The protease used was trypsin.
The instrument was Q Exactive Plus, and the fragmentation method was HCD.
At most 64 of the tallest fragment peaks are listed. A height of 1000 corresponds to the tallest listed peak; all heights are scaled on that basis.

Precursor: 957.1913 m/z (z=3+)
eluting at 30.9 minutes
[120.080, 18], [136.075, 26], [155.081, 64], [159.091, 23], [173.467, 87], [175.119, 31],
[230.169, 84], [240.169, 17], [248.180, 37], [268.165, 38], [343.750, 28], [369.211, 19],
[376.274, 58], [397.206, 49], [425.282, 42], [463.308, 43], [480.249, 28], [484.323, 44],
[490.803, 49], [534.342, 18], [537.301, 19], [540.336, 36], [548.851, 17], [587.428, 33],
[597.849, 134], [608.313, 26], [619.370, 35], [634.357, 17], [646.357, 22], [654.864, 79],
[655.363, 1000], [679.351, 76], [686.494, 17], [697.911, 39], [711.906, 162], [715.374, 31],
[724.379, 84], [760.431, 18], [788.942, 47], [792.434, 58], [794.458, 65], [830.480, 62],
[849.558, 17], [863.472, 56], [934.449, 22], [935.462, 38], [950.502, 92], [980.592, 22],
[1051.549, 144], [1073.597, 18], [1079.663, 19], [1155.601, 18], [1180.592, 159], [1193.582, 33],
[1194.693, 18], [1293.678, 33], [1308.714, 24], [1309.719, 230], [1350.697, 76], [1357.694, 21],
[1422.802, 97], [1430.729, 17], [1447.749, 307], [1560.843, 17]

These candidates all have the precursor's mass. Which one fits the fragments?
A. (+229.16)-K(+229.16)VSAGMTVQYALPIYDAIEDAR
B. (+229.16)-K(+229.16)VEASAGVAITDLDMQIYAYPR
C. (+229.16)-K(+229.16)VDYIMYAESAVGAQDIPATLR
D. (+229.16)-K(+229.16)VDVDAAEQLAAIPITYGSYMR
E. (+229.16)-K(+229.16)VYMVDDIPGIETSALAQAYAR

Option E: (+229.16)-K(+229.16)VYMVDDIPGIETSALAQAYAR. Count of matched b and y ions: 4 for A, 4 for B, 4 for C, 4 for D and 30 for E.

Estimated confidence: 0.99
Ions assigned:
136.075 Y immonium
155.081 int. PG
175.119 y1+
230.169 tag ion
268.165 int. IPG
343.750 b2++
397.206 int. PGIE
425.282 b3++
490.803 b4++
540.336 b5++
587.428 b1+
597.849 b6++
608.313 y5+
646.357 b7-H2O++
655.363 b7++
679.351 y6+
686.494 b2+
711.906 b8++
715.374 y14-H2O++
724.379 y14++
760.431 b9++
788.942 b10++
792.434 y7+
849.558 b3+
863.472 y8+
950.502 y9+
980.592 b4+
1051.549 y10+
1079.663 b5+
1180.592 y11+
1194.693 b6+
1293.678 y12+
1309.719 b7+
1350.697 y13+
1422.802 b8+
1430.729 y14-NH3+
1447.749 y14+
1560.843 y15+